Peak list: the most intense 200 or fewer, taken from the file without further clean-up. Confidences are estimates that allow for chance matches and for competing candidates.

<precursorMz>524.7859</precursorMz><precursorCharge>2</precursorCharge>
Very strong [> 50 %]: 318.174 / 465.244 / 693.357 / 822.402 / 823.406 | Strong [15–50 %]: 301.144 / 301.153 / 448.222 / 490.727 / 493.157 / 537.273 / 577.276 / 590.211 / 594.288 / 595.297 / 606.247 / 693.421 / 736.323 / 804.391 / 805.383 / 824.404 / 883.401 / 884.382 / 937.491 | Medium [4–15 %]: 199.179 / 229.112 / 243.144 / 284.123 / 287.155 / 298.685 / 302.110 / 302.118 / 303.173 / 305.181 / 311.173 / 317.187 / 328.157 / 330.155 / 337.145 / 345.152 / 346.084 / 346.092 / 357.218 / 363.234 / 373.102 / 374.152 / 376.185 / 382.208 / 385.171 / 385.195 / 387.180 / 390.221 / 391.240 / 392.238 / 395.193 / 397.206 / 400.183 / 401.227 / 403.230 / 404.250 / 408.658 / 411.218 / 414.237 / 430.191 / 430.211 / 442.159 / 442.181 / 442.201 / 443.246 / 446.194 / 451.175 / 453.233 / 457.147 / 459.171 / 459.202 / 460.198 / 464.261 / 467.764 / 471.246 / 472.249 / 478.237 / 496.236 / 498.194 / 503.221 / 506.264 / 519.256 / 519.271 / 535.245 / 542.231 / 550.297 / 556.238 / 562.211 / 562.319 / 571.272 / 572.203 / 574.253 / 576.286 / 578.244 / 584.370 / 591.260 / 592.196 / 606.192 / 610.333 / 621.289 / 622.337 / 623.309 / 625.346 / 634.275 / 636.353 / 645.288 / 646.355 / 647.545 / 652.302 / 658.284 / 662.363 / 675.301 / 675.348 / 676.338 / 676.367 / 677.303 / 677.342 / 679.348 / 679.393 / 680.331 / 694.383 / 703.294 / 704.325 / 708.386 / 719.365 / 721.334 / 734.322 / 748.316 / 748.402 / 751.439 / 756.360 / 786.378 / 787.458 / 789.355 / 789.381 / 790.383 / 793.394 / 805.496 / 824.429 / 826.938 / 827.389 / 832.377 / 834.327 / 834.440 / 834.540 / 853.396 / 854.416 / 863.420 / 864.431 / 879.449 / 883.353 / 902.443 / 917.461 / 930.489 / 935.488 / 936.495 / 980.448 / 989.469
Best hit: LLEVEFNGK
ID confidence: secure, 99%
Modifications: none; Calculated monoisotopic mass: 1047.5601 Da; Matched intensity: 38%
Peak assignments: 199.179 = a2, 301.153 = y3-NH3, 318.174 = y3, 376.185 = int. VEF, 448.222 = y4-NH3, 465.244 = y4, 471.246 = int. LEVE, 576.286 = y5-H2O, 594.288 = y5, 595.297 = y5 iso1, 675.348 = y6-H2O, 676.338 = y6-NH3, 693.357 = y6, 804.391 = y7-H2O, 805.383 = y7-NH3, 822.402 = y7, 823.406 = y7 iso1, 824.404 = y7 iso2, 917.461 = y8-H2O, 935.488 = y8

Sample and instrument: Organism: Schizosaccharomyces pombe 927. Sample conditions: material: mitochondria; extract: anti-cMyc immunoprecipitate. Cleavage enzyme: trypsin. These spectra were measured on timsTOF Pro.